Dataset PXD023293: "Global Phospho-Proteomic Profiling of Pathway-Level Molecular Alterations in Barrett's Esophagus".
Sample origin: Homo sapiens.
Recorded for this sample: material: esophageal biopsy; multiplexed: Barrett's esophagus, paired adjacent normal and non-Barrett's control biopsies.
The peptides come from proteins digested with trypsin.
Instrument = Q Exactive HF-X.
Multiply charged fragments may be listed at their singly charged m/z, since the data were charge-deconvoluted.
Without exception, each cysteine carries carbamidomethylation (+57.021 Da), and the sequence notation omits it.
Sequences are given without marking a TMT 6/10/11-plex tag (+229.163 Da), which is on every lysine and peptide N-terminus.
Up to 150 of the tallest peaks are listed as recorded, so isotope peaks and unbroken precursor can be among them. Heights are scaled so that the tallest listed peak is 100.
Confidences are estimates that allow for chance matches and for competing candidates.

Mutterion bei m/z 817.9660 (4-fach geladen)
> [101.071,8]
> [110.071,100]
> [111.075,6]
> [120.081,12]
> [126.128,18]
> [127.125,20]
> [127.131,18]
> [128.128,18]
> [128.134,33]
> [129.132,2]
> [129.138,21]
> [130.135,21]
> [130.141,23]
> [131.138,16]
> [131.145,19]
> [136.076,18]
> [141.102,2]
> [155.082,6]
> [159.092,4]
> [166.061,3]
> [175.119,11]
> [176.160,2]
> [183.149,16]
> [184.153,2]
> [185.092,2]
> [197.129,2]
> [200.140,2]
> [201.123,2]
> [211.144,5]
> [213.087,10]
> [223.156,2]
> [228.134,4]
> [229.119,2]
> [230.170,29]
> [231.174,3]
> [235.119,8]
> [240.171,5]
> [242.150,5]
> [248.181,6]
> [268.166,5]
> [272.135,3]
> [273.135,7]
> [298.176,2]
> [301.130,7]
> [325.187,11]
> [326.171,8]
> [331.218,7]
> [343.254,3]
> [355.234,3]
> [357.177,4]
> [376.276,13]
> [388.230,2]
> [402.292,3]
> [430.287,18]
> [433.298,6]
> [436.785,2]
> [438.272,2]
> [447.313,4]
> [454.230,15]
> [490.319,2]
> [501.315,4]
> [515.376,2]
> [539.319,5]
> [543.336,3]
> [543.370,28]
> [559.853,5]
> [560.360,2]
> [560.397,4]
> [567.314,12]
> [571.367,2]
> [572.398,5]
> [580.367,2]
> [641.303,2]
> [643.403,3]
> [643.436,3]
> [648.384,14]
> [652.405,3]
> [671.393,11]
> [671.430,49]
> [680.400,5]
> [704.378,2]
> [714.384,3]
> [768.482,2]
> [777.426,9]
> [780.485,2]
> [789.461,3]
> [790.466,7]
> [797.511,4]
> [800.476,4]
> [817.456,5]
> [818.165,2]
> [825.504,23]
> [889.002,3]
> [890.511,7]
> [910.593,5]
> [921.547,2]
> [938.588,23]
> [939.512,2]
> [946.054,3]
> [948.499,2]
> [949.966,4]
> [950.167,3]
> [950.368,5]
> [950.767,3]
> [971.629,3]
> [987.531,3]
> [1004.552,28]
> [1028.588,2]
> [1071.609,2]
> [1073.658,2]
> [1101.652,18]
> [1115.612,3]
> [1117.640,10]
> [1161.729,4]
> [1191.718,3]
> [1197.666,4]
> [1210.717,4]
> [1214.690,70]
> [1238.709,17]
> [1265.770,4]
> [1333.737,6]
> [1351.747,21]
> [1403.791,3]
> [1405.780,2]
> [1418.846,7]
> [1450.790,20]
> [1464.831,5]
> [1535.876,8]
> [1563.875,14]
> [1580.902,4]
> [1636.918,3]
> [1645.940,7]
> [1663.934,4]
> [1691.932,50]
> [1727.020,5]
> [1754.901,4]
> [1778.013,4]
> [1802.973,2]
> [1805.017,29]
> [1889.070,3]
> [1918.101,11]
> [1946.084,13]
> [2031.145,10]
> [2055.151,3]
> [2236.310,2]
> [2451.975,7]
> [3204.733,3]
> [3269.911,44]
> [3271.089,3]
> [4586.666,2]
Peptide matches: {"TVIQPGIYHPDIQLLHPINLEFLVNR": "99%"}
Elemental formula: C150[13C]4H243N38[15N]O39; Calculated monoisotopic mass: 3267.8335 Da; Backbone bonds with an ion: 23 of 25; Protein: Intermembrane lipid transfer protein VPS13C (VPS13C, Q709C8); Residues: 1304-1329; Stretches of unproven order: P10-D11, V24-N25
Assigned peaks: [(101.071, "imm Q"), (110.071, "imm H"), (111.075, "imm H 13C"), (120.081, "imm F"), (126.128, "tag reporter"), (127.125, "tag reporter"), (127.131, "tag reporter"), (128.128, "tag reporter"), (128.134, "tag reporter"), (129.132, "tag reporter"), (129.138, "tag reporter"), (130.135, "tag reporter"), (130.141, "tag reporter"), (131.138, "tag reporter"), (131.145, "tag reporter"), (136.076, "imm Y"), (155.082, "int PG"), (175.119, "y1"), (183.149, "int PI-CO"), (184.153, "int PI-CO 13C"), (185.092, "int PD-CO"), (200.140, "int IN-CO"), (201.123, "int DI-CO"), (211.144, "int PI"), (213.087, "int PD"), (228.134, "int IN"), (229.119, "int DI"), (230.170, "intact tag"), (231.174, "intact tag 13C"), (235.119, "int HP"), (242.150, "int IQ"), (268.166, "int PGI"), (272.135, "y2-NH3"), (273.135, "int YH-CO"), (301.130, "int YH"), (325.187, "int PIN"), (326.171, "int PDI"), (331.218, "b1"), (355.234, "int IQL"), (357.177, "int DIQ"), (388.230, "y3"), (402.292, "a2"), (430.287, "b2"), (438.272, "int VIQP"), (454.230, "int PDIQ"), (501.315, "y4"), (515.376, "a3"), (543.370, "b3"), (567.314, "int PDIQL"), (643.436, "a4"), (648.384, "y5"), (671.430, "b4"), (680.400, "int PDIQLL"), (714.384, "int PINLEF"), (768.482, "b5"), (777.426, "y6"), (789.461, "y13^2"), (797.511, "a6"), (825.504, "b6"), (890.511, "y7"), (910.593, "a7"), (938.588, "b7"), (987.531, "y8-NH3"), (1004.552, "y8"), (1073.658, "a8"), (1101.652, "b8"), (1117.640, "y9"), (1197.666, "y10-NH3"), (1210.717, "a9"), (1214.690, "y10"), (1238.709, "b9"), (1333.737, "y11-H2O"), (1351.747, "y11"), (1450.790, "b11"), (1464.831, "y12"), (1535.876, "a12"), (1563.875, "b12"), (1663.934, "a13"), (1691.932, "b13"), (1805.017, "b14"), (1918.101, "b15"), (2031.145, "y17"), (2055.151, "b16")]